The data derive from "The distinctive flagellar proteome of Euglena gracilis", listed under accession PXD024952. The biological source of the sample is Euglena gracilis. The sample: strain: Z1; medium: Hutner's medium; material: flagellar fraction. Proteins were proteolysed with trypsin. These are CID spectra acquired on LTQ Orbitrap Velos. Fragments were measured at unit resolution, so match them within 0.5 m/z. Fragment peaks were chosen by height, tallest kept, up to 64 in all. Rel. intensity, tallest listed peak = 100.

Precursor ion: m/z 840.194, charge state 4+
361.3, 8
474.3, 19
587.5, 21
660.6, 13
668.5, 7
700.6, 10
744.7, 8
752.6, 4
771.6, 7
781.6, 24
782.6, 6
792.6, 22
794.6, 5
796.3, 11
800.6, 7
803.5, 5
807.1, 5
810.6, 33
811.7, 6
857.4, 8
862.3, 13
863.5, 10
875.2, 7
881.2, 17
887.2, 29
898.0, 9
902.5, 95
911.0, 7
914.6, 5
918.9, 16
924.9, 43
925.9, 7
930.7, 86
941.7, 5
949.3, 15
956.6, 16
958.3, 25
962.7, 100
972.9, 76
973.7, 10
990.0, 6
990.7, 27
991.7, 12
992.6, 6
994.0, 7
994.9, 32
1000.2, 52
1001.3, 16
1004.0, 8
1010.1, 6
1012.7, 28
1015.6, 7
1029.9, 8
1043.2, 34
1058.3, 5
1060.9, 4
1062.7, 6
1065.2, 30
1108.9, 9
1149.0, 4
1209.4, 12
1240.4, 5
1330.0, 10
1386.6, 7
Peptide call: KLADNC[+57.0215]TGLQGFLAFHAVGGGTGSGLGALLLE[+57.0215]R
Assignment confidence: fair, 70%
Peak labels:
| m/z | ion |
|---|---|
| 972.9 | b18 2+ |
| 1000.2 | b31 3+ |
| 924.9 | b29 3+ |
| 887.2 | b28 3+ or b16 2+ |
| 587.5 | y4 |
| 474.3 | y3 |
| 1209.4 | b25 2+ |
| 1330.0 | b28 2+ |
| 700.6 | y5 |
| 1108.9 | b22 2+ |
| 361.3 | y2 |
| 1029.9 | b20 2+ |
| 771.6 | y6 |
| 803.5 | b7 |
| 1058.3 | b21 2+ |
| 941.7 | y8 |